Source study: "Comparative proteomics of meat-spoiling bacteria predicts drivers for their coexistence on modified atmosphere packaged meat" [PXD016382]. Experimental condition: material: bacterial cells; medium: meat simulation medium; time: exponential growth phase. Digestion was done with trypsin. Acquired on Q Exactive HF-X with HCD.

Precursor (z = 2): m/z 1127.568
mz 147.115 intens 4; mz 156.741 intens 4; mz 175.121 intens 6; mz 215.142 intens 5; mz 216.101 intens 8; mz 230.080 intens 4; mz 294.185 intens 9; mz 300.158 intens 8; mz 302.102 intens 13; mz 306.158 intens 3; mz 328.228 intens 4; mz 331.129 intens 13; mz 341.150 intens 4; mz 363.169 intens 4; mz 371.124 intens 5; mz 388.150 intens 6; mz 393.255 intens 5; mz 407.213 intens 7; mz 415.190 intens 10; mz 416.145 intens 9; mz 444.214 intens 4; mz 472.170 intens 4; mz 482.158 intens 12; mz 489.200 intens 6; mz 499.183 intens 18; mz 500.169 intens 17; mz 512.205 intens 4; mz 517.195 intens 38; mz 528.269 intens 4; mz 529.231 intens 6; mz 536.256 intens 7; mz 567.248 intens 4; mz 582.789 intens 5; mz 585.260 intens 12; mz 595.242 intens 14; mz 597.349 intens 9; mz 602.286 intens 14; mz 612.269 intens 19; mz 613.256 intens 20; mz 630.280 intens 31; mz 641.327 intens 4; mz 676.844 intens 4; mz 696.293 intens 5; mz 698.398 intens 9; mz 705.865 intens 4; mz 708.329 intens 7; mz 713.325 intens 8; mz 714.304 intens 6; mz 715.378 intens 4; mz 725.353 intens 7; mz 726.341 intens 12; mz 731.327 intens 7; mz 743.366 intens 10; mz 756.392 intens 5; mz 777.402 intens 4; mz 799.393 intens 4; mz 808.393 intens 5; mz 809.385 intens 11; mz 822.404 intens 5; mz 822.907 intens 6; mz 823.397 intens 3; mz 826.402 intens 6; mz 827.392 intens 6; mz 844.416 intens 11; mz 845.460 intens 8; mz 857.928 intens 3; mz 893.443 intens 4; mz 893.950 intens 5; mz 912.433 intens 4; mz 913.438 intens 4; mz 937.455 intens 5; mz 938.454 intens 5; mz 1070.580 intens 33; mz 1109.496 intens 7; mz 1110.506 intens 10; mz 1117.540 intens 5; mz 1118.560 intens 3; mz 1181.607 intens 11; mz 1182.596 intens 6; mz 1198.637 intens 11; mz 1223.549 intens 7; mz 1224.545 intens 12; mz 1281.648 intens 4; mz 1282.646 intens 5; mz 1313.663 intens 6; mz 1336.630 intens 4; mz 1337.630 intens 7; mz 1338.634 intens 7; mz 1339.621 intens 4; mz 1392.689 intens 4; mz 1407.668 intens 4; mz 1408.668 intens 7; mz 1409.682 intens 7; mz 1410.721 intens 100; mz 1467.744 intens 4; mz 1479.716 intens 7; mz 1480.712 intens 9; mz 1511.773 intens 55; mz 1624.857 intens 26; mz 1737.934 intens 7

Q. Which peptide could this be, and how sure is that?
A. TNDGEIITPDQPQFTGFVFK
P(correct): 0.99

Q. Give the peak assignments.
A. 1410.72 y12; 1511.77 y13; 517.20 b5; 1070.58 y9; 630.28 b6; 1624.86 y14; 613.26 b6-NH3; 612.27 b6-H2O; 499.18 b5-H2O; 500.17 b5-NH3; 602.29 a6; 302.10 internal DGE; 331.13 b3; 726.34 b7-NH3; 1181.61 y10-NH3; 1198.64 y10; 844.42 b8; 415.19 internal DGEI; 743.37 b7; 416.15 internal NDGE; 294.19 y2; 698.40 y6; 597.35 y5; 216.10 b2; 300.16 internal GEI; 845.46 y7; 1409.68 b13; 1737.93 y15; 725.35 b7-H2O; 827.39 b8-NH3; 388.15 b4; 1313.66 y11; 826.40 b8-H2O; 489.20 a5; 215.14 internal IT; 371.12 b4-NH3; 393.26 y3; 756.39 y13++; 147.12 y1; 705.87 y12++; 328.23 internal IIT; 341.15 internal PDQ; 230.08 internal ND; 1118.56 prec-H2O++

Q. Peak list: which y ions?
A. y1, y2, y3, y5, y6, y7, y9, y10, y11, y12, y13, y14 and y15.

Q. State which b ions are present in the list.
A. b2, b3, b4, b5, b6, b7, b8 and b13.